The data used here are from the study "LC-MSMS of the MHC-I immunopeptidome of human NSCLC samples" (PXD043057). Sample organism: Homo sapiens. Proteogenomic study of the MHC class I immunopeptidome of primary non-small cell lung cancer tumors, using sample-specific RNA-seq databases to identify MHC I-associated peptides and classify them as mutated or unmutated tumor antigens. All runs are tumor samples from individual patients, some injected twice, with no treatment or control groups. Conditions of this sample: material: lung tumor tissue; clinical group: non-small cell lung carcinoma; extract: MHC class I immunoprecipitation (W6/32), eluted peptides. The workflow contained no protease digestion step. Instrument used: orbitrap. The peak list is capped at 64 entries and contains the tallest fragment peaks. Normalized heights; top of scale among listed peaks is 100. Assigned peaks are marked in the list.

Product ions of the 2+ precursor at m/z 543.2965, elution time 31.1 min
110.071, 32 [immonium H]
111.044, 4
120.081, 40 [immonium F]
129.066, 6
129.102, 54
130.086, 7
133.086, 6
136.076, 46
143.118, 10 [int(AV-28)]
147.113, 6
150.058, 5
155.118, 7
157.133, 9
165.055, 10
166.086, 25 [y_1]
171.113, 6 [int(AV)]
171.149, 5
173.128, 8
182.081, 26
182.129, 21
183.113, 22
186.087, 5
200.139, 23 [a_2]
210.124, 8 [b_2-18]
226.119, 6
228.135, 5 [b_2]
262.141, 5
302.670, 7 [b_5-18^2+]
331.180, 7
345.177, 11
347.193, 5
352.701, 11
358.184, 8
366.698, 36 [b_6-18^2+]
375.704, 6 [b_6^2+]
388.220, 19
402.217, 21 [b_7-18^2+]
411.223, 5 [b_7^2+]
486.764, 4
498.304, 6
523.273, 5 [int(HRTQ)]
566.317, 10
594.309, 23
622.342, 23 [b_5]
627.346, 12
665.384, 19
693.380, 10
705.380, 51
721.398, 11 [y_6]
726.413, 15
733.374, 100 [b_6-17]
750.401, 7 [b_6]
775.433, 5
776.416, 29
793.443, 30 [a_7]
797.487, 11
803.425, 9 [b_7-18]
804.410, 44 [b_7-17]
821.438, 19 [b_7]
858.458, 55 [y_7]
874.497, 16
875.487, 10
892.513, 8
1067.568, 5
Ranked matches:
1. QVHRTQAVF, probability 99%
Modified residues: none | Matched intensity: 49% | Backbone bonds with an ion: 6 of 8 | Protein: Cleavage stimulation factor subunit 1 (CSTF1, Q05048) | Taxon: Homo sapiens